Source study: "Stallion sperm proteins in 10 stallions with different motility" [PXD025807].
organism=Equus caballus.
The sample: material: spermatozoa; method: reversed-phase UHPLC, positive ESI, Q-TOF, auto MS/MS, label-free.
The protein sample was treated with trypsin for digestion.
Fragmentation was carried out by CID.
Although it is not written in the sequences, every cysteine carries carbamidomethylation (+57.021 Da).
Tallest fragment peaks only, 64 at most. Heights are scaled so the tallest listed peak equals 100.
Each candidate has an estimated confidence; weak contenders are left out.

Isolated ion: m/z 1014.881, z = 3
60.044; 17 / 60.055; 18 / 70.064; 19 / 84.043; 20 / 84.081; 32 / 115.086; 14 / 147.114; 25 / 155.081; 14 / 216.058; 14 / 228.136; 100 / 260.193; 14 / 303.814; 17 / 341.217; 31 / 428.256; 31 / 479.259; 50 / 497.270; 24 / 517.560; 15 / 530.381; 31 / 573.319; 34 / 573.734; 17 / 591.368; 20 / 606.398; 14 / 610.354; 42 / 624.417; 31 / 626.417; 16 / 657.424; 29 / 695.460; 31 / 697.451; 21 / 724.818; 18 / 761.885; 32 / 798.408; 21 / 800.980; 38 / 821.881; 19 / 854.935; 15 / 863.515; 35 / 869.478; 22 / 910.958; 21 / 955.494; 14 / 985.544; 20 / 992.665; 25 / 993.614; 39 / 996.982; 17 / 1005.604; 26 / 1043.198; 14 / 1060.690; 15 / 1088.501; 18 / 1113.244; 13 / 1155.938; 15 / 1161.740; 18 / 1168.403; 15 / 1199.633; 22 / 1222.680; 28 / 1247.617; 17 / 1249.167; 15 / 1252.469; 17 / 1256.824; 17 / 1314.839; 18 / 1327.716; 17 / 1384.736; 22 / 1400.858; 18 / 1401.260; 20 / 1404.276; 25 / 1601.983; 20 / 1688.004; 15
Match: RLLIQAPPGEFLNAFDDLCLLVRDEK (prob. 0.60)
Peak annotations: P immonium = 70.064 | K-NH3 immonium = 84.081 | y1 = 147.114 | y7-NH3++ = 428.256 | y9++ = 573.319 | b5-H2O = 606.398 | b5 = 624.417 | b6 = 695.460 | y12++ = 761.885 | y15++ = 910.958 | b11 = 1222.680